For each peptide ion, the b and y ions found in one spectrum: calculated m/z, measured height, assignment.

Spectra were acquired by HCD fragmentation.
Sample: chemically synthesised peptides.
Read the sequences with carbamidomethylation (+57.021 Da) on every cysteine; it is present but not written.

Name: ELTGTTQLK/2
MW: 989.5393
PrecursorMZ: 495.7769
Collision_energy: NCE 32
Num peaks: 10
147.113 407 y1
243.134 236 b2
260.197 168 y2
374.714 112 y7++
388.255 90 y3
489.303 365 y4
590.351 298 y5
603.298 42 b6
647.372 774 y6
748.420 999 y7

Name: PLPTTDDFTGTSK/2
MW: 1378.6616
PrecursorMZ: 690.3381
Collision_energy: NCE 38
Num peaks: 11
147.113 999 y1
211.144 626 b2
234.145 225 y2
392.214 251 y4
585.270 183 y11++
640.330 295 y6
755.357 172 y7
870.384 260 y8
971.432 281 y9
1072.479 340 y10
1169.532 200 y11

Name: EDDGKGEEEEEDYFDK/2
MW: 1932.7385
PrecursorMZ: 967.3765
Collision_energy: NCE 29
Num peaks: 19
147.113 260 y1
262.140 454 y2
409.208 467 y3
545.220 68 b5
572.271 492 y4
681.744 70 b12++
687.298 195 y5
731.284 102 b7
759.318 346 y12++
787.828 756 y13++
816.341 181 y6
845.342 751 y14++
902.855 282 y15++
945.384 199 y7
1074.426 92 y8
1118.412 88 b10
1203.469 311 y9
1332.511 150 y10
1389.533 999 y11

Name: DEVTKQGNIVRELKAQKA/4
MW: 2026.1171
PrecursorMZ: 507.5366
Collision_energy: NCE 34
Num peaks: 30
209.126 13 y4++
218.150 261 y2
245.077 999 b2
273.174 19 y5++
329.716 103 y6++
344.145 58 b3
346.208 39 y3
385.912 14 y10+++
414.226 6 b11+++
417.246 125 y4
423.926 9 y11+++
442.933 33 y12+++
445.193 24 b4
472.288 26 y8++
485.619 32 y13+++
521.822 130 y9++
528.318 360 y14+++
545.341 37 y5
562.000 578 y15+++
578.364 66 y10++
595.023 502 y16+++
635.385 49 y11++
638.037 34 y17+++
646.697 14 b17+++
663.896 270 y12++
685.357 24 b12++
727.926 435 y13++
791.973 127 y14++
842.497 59 y15++
872.411 7 b8

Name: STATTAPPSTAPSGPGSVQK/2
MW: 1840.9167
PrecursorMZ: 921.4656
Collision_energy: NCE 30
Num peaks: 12
361.172 77 b4
533.257 53 b6
606.815 52 y13++
615.346 58 y6
655.341 948 y14++
672.367 68 y7
856.452 280 y9
927.489 43 y10
1115.569 51 y12
1212.622 190 y13
1309.675 999 y14
1380.712 66 y15

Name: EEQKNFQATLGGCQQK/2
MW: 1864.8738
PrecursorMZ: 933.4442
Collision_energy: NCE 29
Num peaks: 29
147.113 80 y1
259.092 60 b2
275.171 124 y2
387.151 170 b3
403.230 108 y3
515.246 55 b4
563.261 73 y4
620.282 336 y5
629.289 265 b5
677.304 999 y6
740.372 399 y13++
776.357 207 b6
790.388 504 y7
804.402 387 y14++
860.391 71 b15++
868.923 82 y15++
891.435 681 y8
904.416 135 b7
962.472 884 y9
975.453 139 b8
1076.501 79 b9
1090.531 542 y10
1189.585 97 b10
1237.599 653 y11
1246.606 54 b11
1351.642 889 y12
1463.658 69 b13
1479.737 164 y13
1719.776 50 b15

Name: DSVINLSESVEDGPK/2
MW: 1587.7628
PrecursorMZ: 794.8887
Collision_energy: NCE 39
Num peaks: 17
147.113 104 y1
203.066 219 b2
244.166 197 y2
301.187 999 y3
302.135 236 b3
415.219 33 b4
416.214 325 y4
529.262 9 b5
545.257 244 y5
642.346 16 b6
644.325 101 y6
731.357 207 y7
860.400 102 y8
947.432 306 y9
1060.516 105 y10
1174.559 108 y11
1287.643 28 y12

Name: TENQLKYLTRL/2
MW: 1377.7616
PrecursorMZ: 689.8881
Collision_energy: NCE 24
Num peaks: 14
132.102 88 y1
345.140 83 b3
389.251 126 y3
473.199 147 b4
502.335 144 y4
574.843 999 y9++
586.283 203 b5
624.341 380 b10++
639.364 88 y10++
665.398 480 y5
793.493 337 y6
877.441 115 b7
906.577 261 y7
1034.636 75 y8

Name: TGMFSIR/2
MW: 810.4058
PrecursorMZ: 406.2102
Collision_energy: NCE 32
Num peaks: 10
159.076 268 b2
175.119 238 y1
261.655 23 y4++
288.203 58 y2
290.117 41 b3
327.176 9 y5++
375.235 407 y3
522.303 999 y4
653.344 425 y5
710.365 546 y6